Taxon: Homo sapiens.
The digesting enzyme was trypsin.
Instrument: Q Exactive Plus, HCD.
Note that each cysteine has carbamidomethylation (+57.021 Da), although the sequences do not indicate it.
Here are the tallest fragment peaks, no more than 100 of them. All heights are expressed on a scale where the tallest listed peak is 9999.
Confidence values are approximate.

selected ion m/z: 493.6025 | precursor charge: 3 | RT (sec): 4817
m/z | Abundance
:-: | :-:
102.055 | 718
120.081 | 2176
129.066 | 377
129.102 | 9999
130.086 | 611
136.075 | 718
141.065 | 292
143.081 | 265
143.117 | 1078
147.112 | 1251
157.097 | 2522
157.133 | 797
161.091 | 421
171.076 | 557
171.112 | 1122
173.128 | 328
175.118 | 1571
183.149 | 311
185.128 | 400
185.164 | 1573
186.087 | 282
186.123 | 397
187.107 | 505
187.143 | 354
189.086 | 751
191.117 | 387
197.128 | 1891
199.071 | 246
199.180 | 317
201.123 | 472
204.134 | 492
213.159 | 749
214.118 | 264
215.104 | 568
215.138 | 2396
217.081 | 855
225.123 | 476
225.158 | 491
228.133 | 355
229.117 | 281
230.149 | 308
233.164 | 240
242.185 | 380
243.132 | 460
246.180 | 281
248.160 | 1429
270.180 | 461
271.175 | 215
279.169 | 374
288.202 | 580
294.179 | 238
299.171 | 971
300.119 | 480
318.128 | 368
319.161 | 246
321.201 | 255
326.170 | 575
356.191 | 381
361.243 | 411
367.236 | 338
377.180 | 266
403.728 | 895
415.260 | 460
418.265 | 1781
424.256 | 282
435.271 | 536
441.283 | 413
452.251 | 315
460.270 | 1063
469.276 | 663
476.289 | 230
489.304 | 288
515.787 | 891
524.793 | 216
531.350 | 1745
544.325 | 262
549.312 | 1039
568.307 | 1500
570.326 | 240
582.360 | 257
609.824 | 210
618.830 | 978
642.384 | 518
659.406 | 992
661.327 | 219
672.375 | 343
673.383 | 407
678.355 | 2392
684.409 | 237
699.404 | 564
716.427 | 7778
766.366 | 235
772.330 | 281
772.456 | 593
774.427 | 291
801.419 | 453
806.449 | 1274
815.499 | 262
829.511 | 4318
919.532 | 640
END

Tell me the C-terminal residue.
Arginine (R).

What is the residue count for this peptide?
Number of residues: 12.

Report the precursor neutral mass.
First m/z − 1.00728, then × 3: 1477.786 Da.

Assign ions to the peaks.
{"y1": 175.118, "y2": 288.202, "y3": 435.271, "y4": 549.312, "y5": 678.355, "y6": 806.449, "y6^2+": 403.728, "y7": 919.532, "y7^2+": 460.270, "y8^2+": 524.793, "y9^2+": 568.307, "y10^2+": 618.830, "b2": 243.132, "y2-NH3": 271.175, "y5-NH3": 661.327, "y8-H2O^2+": 515.787, "y10-H2O^2+": 609.824, "b2-H2O": 225.123, "b3-H2O": 326.170, "a1": 102.055, "a2": 215.138, "internal-TSE-H2O": 300.119, "internal-TSE": 318.128, "imm F": 120.081}

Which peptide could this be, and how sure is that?
ELTSELKENFIR
Probability correct: 90%

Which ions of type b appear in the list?
b2.